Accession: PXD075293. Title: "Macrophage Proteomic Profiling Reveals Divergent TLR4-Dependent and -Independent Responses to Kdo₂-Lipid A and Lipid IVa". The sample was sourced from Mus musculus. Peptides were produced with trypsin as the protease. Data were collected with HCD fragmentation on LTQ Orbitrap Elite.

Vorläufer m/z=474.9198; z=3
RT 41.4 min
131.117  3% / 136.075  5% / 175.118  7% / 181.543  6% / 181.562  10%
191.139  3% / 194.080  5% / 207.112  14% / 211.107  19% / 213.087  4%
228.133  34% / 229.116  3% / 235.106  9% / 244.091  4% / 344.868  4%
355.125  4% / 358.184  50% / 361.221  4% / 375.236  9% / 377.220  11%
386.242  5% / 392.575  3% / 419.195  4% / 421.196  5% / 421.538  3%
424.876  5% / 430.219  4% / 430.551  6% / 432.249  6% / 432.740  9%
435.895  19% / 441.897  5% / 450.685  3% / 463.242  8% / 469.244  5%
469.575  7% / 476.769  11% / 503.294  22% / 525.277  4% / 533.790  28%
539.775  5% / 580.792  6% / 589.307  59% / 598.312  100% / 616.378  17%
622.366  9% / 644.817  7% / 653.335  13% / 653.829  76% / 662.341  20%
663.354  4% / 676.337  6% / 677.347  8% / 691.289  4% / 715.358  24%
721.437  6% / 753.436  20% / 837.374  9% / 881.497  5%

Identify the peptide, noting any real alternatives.
1. VQENAQHIQSLR | 0.99

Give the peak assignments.
175.118 -> y1; 375.236 -> y3; 503.294 -> y4; 616.378 -> y5; 753.436 -> y6; 377.220 -> y6²⁺; 881.497 -> y7; 476.769 -> y8²⁺; 533.790 -> y9²⁺; 598.312 -> y10²⁺; 662.341 -> y11²⁺; 441.897 -> y11³⁺; 228.133 -> b2; 432.249 -> y7-H2O²⁺; 432.740 -> y7-NH3²⁺; 525.277 -> y9-NH3²⁺; 589.307 -> y10-H2O²⁺; 653.335 -> y11-H2O²⁺; 653.829 -> y11-NH3²⁺; 211.107 -> b2-NH3; 469.244 -> p-NH3³⁺; 244.091 -> int EN; 469.575 -> p-NH3³⁺+i